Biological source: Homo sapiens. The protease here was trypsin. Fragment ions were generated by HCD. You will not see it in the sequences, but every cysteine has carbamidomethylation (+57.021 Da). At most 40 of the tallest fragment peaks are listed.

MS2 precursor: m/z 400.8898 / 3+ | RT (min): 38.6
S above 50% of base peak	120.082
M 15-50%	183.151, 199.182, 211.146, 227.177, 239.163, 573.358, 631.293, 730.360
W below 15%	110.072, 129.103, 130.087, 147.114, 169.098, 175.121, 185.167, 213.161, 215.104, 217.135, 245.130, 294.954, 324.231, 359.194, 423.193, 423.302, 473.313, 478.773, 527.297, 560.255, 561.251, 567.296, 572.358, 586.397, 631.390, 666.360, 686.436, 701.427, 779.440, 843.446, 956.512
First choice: FPLLVAHM[Oxidation]EK (confidence 99%)
PTMs: oxidation on M8 | Calculated monoisotopic mass: 1199.6373 Da | Mass error: +8.6 ppm | Backbone bonds with an ion: 8 of 9 | Protein match: E3 ubiquitin-protein ligase MYCBP2 (MYCBP2, O75592) | Residues: 1635-1644 | Organism: Homo sapiens | Stretches of unproven order: M8-E9
Fragment assignments: 120.082 immonium F | 211.146 internal PL | 183.151 internal PL-CO | 199.182 internal LL-CO | 730.360 y6 | 631.293 y5 | 227.177 internal LL | 324.231 internal PLL | 560.255 y4 | 843.446 y7 | 217.135 a2 | 666.360 y6-CH4SO | 423.193 y3 | 567.296 y5-CH4SO | 129.103 y1-H2O | 245.130 b2 | 147.114 y1 | 185.167 internal LV-CO | 110.072 immonium H | 423.302 internal PLLV | 130.087 y1-NH3 | 527.297 y9 2+ | 359.194 y3-CH4SO | 213.161 internal LV | 478.773 y8 2+